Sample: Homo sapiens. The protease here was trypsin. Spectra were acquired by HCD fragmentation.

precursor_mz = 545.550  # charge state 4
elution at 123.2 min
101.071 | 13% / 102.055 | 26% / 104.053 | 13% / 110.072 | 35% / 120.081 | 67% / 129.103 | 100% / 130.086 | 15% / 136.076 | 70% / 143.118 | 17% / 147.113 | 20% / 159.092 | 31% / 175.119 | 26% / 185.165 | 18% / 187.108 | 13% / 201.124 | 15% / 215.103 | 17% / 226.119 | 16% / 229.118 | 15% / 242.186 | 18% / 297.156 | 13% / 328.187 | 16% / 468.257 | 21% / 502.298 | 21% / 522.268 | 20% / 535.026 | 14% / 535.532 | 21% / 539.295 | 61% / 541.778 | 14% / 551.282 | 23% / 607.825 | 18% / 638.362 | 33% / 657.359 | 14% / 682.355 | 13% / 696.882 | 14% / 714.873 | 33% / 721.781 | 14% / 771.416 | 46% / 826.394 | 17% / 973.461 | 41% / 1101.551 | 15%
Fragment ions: y_1 = 147.113, y_7 = 826.394, y_8 = 973.461, y_9 = 1101.551, y_9 2+ = 551.282, y_10 2+ = 607.825, y_11 2+ = 657.359, y_12 2+ = 714.873, y_13 2+ = 771.416, b_4 = 468.257, b_5 = 539.295, b_6 = 638.362, y_1-H2O = 129.103, y_1-NH3 = 130.086, b_2-NH3 = 226.119, b_5-NH3 = 522.268, DV-CO internal = 187.108, TV internal = 201.124, DV internal = 215.103, LD internal = 229.118, LK internal = 242.186, PQA internal = 297.156, VLD internal = 328.187, imm. Q = 101.071, imm. F = 120.081, imm. Y = 136.076
Top hit: KNPQAVLDVLKFYDSNTVK (prob. 0.99)
Mods: none | Chemical formula: C99H159N25O30 | Monoisotopic mass: 2178.1685 Da | Explained intensity: 73% | Bonds covered: 10 of 18 | Measured neutral mass: 2178.171 Da